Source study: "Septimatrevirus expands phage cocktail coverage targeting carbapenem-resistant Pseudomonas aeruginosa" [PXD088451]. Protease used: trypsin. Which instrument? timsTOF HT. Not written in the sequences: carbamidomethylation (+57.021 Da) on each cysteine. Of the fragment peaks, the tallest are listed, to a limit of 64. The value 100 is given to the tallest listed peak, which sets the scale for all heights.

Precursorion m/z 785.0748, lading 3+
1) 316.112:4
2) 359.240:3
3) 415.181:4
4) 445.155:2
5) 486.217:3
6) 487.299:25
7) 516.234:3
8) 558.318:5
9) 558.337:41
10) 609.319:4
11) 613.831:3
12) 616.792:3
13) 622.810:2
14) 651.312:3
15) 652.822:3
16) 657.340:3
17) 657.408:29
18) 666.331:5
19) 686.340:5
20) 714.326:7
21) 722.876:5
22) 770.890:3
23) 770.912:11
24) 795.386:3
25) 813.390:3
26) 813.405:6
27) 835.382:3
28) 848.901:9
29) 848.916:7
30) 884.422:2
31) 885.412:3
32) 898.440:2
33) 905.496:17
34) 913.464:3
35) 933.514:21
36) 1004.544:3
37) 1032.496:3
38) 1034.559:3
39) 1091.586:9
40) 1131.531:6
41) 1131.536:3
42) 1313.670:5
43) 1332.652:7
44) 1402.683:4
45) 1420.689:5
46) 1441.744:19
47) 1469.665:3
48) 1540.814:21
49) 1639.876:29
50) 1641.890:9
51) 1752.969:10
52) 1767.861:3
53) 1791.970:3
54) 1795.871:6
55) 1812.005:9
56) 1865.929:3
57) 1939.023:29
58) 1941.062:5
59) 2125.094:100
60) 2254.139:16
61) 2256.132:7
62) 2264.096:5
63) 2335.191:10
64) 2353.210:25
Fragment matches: no assignments
Best candidate: unidentified
Neutral mass: 2352.203 Da